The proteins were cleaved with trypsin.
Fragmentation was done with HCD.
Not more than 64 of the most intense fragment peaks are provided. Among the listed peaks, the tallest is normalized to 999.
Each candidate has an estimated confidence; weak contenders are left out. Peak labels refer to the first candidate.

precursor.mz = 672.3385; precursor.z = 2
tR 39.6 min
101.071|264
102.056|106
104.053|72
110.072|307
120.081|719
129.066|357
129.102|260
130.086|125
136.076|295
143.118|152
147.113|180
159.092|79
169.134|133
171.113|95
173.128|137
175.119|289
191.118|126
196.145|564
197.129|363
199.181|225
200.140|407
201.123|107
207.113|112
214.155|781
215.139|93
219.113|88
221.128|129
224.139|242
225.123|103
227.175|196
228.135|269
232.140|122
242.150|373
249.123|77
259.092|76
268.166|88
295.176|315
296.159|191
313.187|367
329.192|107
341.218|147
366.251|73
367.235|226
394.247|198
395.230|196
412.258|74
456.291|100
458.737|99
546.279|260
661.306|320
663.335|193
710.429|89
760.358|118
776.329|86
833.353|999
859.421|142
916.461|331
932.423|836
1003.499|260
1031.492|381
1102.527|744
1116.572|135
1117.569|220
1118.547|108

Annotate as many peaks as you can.
  833.35 y7
  932.42 y8
  214.16 a2
  1102.53 y10
  1031.49 y9
  242.15 b2
  313.19 b3
  661.31 y5
  295.18 b3-H2O
  175.12 y1
  101.07 a1
  546.28 y4
  224.14 b2-H2O
  394.25 b4-H2O
  395.23 b4-NH3
  663.34 p-H2O++
  296.16 b3-NH3
  143.12 internal-AV-CO
  232.14 y2
  225.12 b2-NH3
  171.11 internal-AV
  776.33 y6
  159.09 Imm-W
  412.26 b4

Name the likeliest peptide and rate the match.
QIAVVGDDQWGR
Confidence in the match: secure, 99%

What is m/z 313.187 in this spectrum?
The ion b3 gives the peak at m/z 313.187; it corresponds to the first 3 residues (QIA), charge 1+.